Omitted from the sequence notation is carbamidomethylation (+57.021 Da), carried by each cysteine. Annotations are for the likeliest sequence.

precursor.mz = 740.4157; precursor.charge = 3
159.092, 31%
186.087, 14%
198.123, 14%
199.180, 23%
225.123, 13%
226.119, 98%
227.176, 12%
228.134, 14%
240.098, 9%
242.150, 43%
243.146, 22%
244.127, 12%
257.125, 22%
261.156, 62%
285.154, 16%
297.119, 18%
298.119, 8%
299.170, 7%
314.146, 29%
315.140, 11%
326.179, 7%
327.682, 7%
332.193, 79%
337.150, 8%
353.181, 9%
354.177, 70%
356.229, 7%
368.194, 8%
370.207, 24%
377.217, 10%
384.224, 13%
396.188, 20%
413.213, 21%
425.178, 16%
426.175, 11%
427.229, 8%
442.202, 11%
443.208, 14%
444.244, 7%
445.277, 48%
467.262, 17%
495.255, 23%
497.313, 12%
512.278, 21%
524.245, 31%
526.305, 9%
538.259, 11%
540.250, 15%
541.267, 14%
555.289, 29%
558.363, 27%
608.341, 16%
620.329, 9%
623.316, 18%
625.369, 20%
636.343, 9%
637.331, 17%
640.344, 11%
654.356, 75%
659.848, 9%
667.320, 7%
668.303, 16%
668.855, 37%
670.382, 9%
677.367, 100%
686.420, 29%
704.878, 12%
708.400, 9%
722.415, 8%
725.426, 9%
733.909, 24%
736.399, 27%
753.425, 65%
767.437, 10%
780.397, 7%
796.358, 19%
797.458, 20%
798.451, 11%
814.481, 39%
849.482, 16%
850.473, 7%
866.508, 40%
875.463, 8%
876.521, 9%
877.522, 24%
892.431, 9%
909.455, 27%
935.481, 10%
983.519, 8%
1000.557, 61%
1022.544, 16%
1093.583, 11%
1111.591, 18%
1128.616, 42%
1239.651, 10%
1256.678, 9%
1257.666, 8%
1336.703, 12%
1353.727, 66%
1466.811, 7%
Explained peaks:
261.156	y2
332.193	y3
445.277	y4
558.363	y5
686.420	y6
814.481	y7
1000.557	y8
1128.616	y9
1256.678	y10
1353.727	y11
677.367	y11 2+
1466.811	y12
733.909	y12 2+
242.150	b2
370.207	b3
427.229	b4
555.289	b5
654.356	b6
753.425	b7
866.508	b8
243.146	y2-H2O
244.127	y2-NH3
797.458	y7-NH3
1111.591	y9-NH3
1239.651	y10-NH3
620.329	y10-NH3 2+
1336.703	y11-NH3
668.855	y11-NH3 2+
225.123	b2-NH3
353.181	b3-NH3
538.259	b5-NH3
636.343	b6-H2O
637.331	b6-NH3
736.399	b7-NH3
849.482	b8-NH3
725.426	a7
186.087	int QG
198.123	int PQ-CO
199.180	int LL-CO
226.119	int PQ
227.176	int LL
228.134	int QV
257.125	int QQ
285.154	int GQV
299.170	int LAN
314.146	int QQG
354.177	int PQQ
384.224	int GQVV
413.213	int QGQV
442.202	int QQGQ
467.262	int LPQQ
159.092	imm(W)
Candidate: IQQGQVVLPQQWQQLLANK
Assignment confidence: 99%
Chemical formula: C100H163N29O28
Calculated monoisotopic mass: 2218.2222 Da
Share of listed intensity explained: 72%
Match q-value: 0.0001
Source protein: Uncharacterized protein (PSYICH_LOCUS1829, A0A9P0CFR6)

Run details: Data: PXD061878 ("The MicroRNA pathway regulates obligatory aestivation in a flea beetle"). Species sampled: Psylliodes chrysocephalus. Experimental condition: material: whole body, adult females (pool of 4). Proteolysis was carried out with trypsin. Spectra were acquired by HCD fragmentation; the instrument was Q Exactive.